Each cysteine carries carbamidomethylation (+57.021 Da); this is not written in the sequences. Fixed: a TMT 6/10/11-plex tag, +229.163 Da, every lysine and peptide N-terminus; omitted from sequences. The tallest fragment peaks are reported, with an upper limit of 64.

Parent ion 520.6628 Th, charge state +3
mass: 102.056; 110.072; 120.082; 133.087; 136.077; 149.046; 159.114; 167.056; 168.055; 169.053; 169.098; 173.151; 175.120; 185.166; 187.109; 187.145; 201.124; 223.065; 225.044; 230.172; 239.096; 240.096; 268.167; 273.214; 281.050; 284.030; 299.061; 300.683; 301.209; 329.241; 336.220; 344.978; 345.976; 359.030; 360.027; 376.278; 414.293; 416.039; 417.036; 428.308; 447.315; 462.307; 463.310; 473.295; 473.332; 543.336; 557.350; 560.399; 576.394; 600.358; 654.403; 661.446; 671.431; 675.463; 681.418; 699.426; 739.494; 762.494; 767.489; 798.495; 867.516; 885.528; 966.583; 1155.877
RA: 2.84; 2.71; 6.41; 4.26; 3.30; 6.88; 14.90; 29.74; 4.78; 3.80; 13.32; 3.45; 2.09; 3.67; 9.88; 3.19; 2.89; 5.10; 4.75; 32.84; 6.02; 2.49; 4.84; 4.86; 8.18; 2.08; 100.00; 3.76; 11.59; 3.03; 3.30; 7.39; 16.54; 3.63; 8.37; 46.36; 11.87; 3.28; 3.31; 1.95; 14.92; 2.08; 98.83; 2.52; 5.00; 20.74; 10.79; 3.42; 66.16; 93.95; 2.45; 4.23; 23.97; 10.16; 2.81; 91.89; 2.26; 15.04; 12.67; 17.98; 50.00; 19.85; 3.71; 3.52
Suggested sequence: AIEGVVSVLSK, almost certain, 99%
Modifications: only the fixed ones
Elemental formula: C65[13C]8H128N14[15N]2O20
Monoisotopic mass: 1558.9700 Da
Mass error: -2.2 ppm
Share of listed intensity explained: 67%
Bond coverage: 10 of 10
Source protein: Peptide chain release factor 2 (prfB, A0AAE5ZBJ8)
Protein positions: 64-74
Protein's organism: Cupriavidus necator
Annotated peaks:
ion	m/z
Imm-E	102.056
VS-CO internal	159.114
VS-H2O internal	169.098
VS internal	187.109
LS internal	201.124
cleaved tag	230.172
a1	273.214
b1	301.209
y1	376.278
b2	414.293
y2	463.310
b3	543.336
y3	576.394
b4	600.358
a5	671.431
y4	675.463
b5-H2O	681.418
b5	699.426
y5	762.494
b6	798.495
b7-H2O	867.516
b7	885.528
b8-H2O	966.583

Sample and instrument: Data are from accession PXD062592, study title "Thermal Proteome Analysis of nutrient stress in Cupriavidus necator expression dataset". Derived from Cupriavidus necator H16. Experimental condition: strain: H16; material: cells. The protease used was trypsin. Instrument | Q Exactive. The software merged each recognised isotope cluster into one peak at charge 1.